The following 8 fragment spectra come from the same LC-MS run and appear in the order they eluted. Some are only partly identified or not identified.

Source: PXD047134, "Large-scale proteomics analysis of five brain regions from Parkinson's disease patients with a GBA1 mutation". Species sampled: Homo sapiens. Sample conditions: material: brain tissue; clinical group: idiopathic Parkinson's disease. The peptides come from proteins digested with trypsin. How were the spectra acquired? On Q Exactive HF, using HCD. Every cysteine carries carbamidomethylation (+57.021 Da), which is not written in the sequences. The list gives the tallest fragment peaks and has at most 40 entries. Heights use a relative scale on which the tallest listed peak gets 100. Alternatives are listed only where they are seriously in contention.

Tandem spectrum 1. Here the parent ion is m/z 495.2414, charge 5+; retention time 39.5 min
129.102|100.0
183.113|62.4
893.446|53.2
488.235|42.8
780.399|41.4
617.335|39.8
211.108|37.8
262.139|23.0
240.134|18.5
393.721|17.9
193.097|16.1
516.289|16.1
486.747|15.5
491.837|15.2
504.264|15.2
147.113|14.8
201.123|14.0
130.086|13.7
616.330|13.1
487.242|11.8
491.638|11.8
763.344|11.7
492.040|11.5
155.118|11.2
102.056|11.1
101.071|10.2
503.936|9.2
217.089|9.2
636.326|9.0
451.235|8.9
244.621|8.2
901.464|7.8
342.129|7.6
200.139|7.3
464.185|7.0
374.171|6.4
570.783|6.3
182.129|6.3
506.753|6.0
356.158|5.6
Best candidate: QVEKN(deam)DDDQKIEQDGIKPEDK
ID confidence: low
Other contenders: Q(deam)VEKNDDDQKIEQDGIKPEDK, very low; QVEKNDDDQ(deam)KIEQDGIKPEDK, very low
Protein's organism: Homo sapiens
Peak labels for the first candidate: 101.071 [a1] | 102.056 [Imm-E] | 129.102 [y1-H2O] | 130.086 [y1-NH3] | 147.113 [y1] | 200.139 [a2] | 211.108 [b2-NH3] | 244.621 [y4^2] | 262.139 [y2] | 342.129 [internal PED] | 393.721 [y7^2] | 451.235 [y8^2] | 464.185 [b8-H2O^2] | 488.235 [y4] | 491.638 [precursor-H2O^5] | 491.837 [precursor-NH3^5] | 492.040 [precursor-NH3^5 iso1] | 506.753 [y9-NH3^2] | 570.783 [y10-H2O^2] | 616.330 [y5] | 636.326 [y11^2] | 901.464 [y8]

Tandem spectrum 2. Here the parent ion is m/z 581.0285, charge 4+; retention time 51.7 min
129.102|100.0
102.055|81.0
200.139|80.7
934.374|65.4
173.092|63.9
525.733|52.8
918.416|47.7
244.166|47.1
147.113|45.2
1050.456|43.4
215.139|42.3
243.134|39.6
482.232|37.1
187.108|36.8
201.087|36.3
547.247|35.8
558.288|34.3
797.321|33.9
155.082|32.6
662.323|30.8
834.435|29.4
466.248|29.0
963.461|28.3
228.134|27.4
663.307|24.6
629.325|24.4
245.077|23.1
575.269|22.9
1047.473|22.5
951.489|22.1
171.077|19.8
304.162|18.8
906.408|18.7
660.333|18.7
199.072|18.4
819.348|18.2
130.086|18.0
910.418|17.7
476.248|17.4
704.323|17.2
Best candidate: ESKDKPEIEDVGSDEEEEKK as its M+1 isotope
ID confidence: high
Other contenders: none found
Cleavages seen: 5 of 19
Protein's organism: Homo sapiens
Peak labels: 102.055 [a1] | 129.102 [y1-H2O] | 130.086 [y1-NH3] | 147.113 [y1] | 173.092 [b3^2] | 199.072 [b2-H2O] | 525.733 [y9^2] | 575.269 [y10^2] | 906.408 [y7] | 1050.456 [y9]

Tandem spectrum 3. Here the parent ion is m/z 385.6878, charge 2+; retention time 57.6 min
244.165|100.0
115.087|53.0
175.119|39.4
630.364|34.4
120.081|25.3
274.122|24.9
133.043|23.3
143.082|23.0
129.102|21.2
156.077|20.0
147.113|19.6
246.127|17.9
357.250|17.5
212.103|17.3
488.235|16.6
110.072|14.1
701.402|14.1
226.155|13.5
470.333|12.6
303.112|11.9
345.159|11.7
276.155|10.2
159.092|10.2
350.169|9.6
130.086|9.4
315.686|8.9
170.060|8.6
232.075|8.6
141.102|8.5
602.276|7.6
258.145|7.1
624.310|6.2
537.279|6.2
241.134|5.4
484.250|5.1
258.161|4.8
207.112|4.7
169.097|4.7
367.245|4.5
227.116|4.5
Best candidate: APNPDEK
ID confidence: high
Other contenders: none found
Precursor error: +0.5 ppm
Cleavages seen: 5 of 6
Protein's organism: Homo sapiens
Specificity: one end was not made by the enzyme
Peak labels: 129.102 [y1-H2O] | 130.086 [y1-NH3] | 141.102 [a2] | 147.113 [y1] | 169.097 [b2] | 258.145 [y2-H2O] | 276.155 [y2] | 350.169 [y6^2] | 488.235 [y4] | 602.276 [y5]

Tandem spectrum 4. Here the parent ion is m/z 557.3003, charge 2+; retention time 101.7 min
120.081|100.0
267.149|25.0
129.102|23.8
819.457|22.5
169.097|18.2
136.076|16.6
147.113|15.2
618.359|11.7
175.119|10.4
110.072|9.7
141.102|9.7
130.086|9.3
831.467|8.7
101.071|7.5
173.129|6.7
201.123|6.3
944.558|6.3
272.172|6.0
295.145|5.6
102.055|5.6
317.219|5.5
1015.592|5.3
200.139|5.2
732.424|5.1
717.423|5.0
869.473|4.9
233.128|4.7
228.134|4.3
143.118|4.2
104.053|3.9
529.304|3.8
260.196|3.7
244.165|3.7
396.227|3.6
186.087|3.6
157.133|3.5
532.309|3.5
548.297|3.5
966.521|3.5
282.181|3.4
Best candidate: FFSSLSQAVK
ID confidence: very high
Other contenders: none found
Precursor error: -0.5 ppm
Cleavages seen: 6 of 9
Protein's organism: Homo sapiens
Specificity: one end was not made by the enzyme
Peak labels: 101.071 [Imm-Q] | 120.081 [Imm-F] | 129.102 [y1-H2O] | 130.086 [y1-NH3] | 147.113 [y1] | 173.129 [internal SL-CO] | 201.123 [internal SL] | 267.149 [a2] | 295.145 [b2] | 317.219 [y3] | 532.309 [y5] | 548.297 [precursor-H2O^2] | 732.424 [y7] | 819.457 [y8] | 966.521 [y9]

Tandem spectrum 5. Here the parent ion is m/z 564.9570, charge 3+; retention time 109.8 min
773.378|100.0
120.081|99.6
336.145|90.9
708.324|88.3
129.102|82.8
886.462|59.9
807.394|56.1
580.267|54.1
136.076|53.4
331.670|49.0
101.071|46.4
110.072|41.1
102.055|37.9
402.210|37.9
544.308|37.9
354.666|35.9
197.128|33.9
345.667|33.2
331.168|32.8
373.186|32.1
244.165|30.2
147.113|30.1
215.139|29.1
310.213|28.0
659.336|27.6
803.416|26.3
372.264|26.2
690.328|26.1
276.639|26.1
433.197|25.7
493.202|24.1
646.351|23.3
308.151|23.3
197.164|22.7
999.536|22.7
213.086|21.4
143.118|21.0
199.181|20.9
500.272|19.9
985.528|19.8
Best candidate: TCKKVQDGLSDIAEK as its M+1 isotope
ID confidence: low
Other contenders: QTARSGRNQSVLCSK as its M+1 isotope, very low
Peak labels for the first candidate: 101.071 [Imm-Q] | 102.055 [Imm-E] | 129.102 [y1-H2O] | 147.113 [y1] | 331.670 [y6^2] | 500.272 [b4-H2O] | 773.378 [b14^2]

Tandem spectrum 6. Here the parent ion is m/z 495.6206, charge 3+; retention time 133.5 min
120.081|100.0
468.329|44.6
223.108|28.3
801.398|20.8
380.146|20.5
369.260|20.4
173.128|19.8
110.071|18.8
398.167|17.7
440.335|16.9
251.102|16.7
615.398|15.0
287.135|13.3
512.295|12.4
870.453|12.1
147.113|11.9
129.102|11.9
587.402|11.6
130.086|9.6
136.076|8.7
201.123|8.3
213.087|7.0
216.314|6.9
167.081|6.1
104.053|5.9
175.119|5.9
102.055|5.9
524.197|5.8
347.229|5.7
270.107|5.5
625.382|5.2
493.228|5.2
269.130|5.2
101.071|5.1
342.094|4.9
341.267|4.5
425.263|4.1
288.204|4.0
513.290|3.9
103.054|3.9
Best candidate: RLVVFPT(-h2o)DDISLK
ID confidence: very low
Other contenders: RLVVFPTDD(-h2o)ISLK, very low; RLVVFPTD(-h2o)DISLK, very low
Peak labels for the first candidate: 120.081 [Imm-F] | 129.102 [y1-H2O] | 130.086 [y1-NH3] | 147.113 [y1] | 173.128 [internal IS-CO] | 201.123 [internal IS] | 341.267 [a3] | 347.229 [y3] | 369.260 [b3] | 440.335 [a4] | 468.329 [b4] | 587.402 [a5] | 615.398 [b5] | 870.453 [y8]

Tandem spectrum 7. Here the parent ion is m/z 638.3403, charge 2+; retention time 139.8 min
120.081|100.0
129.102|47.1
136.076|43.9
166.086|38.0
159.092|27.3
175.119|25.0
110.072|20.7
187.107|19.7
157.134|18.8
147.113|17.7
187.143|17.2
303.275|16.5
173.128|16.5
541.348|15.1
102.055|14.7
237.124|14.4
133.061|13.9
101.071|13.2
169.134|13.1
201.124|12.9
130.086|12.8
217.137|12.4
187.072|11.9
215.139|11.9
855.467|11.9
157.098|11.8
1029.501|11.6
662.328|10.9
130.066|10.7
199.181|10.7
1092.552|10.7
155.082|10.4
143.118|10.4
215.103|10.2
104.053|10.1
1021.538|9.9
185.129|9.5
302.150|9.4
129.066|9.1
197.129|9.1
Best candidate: KLWIQEGPSAF
ID confidence: high
Other contenders: none found
Precursor error: +0.1 ppm
Cleavages seen: 4 of 10
Protein's organism: Homo sapiens
Specificity: one end was not made by the enzyme
Peak labels: 101.071 [Imm-Q] | 102.055 [Imm-E] | 120.081 [Imm-F] | 159.092 [Imm-W] | 166.086 [y1] | 237.124 [y2] | 541.348 [b4] | 855.467 [b7] | 1021.538 [b9-H2O]

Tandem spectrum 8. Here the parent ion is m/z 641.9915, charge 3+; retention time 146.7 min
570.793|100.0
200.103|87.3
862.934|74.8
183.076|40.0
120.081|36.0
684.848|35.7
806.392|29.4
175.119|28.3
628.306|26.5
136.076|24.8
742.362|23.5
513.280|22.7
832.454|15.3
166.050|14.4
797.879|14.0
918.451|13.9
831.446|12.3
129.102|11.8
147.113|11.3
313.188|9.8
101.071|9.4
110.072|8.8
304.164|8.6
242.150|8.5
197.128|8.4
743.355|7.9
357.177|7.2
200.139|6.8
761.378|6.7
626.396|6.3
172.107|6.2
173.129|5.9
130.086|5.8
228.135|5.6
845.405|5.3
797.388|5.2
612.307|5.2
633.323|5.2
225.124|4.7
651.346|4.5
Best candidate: AQLQDLN(deam)DRFASFIER
ID confidence: very high
Other contenders: none found
Precursor error: +2.1 ppm
Cleavages seen: 10 of 15
Protein's organism: Homo sapiens
Peak labels: 101.071 [Imm-Q] | 120.081 [Imm-F] | 172.107 [a2] | 175.119 [y1] | 183.076 [b2-NH3] | 200.103 [b2] | 242.150 [internal QL] | 304.164 [y2] | 313.188 [b3] | 357.177 [internal LQD] | 513.280 [y8^2] | 570.793 [y9^2] | 628.306 [y10^2] | 651.346 [y5] | 684.848 [y11^2] | 742.362 [y12^2] | 797.388 [y13-H2O^2] | 797.879 [y13-NH3^2] | 806.392 [y13^2] | 862.934 [y14^2] | 918.451 [y15-NH3^2]